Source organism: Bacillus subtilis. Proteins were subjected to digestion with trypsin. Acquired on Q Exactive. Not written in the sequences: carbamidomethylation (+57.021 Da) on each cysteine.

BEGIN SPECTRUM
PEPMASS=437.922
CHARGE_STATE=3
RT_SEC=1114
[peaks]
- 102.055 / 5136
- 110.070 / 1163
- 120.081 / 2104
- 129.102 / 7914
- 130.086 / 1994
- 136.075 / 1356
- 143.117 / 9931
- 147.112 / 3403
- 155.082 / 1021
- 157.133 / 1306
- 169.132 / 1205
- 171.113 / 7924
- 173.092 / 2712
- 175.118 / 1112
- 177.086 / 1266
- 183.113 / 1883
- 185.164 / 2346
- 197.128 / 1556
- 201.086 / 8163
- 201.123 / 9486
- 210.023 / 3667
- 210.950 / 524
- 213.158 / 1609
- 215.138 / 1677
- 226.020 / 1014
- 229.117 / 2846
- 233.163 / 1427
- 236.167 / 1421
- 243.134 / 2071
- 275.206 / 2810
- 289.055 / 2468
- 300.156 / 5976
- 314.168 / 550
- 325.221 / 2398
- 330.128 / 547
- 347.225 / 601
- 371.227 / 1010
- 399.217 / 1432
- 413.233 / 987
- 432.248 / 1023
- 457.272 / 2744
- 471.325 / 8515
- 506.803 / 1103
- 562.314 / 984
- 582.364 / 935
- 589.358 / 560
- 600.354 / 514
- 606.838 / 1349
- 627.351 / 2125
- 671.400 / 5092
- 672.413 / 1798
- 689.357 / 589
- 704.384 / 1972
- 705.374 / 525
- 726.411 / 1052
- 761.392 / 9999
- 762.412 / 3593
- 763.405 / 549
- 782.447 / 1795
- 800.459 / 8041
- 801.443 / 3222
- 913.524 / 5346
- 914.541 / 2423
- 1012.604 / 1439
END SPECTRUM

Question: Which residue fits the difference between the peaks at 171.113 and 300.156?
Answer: The step is 129.043; glutamate (E) has residue mass 129.043 and matches it.

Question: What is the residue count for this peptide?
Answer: 12 residues in total.

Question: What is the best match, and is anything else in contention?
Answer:
  VAEVIEAEPVKK: 0.99

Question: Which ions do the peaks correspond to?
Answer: 147.112 y1, 275.206 y2, 471.325 y4, 236.167 y4^2, 671.400 y6, 800.459 y7, 913.524 y8, 457.272 y8^2, 1012.604 y9, 506.803 y9^2, 606.838 y11^2, 171.113 b2, 300.156 b3, 399.217 b4, 129.102 y1-H2O, 130.086 y1-NH3, 582.364 y5-H2O, 782.447 y7-H2O, 562.314 y10-H2O^2, 143.117 a2, 371.227 a4, 432.248 precursor-NH3^3, 169.132 int(PV-CO), 173.092 int(AE-CO), 185.164 int(VI-CO), 197.128 int(PV), 201.086 int(AE), 201.123 int(EV-CO), 213.158 int(VI), 215.138 int(IE-CO), 229.117 int(EV), 243.134 int(IE), 314.168 int(IEA), 325.221 int(PVK), 330.128 int(EAE), 102.055 E immonium

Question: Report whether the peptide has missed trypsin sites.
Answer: Missed cleavage count: 1; located after K11.

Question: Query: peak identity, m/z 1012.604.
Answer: The peak at m/z 1012.604 is the ion y9, which here means the last 9 residues (VIEAEPVKK), charge 1+.

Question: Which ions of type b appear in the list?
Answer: b2, b3 and b4.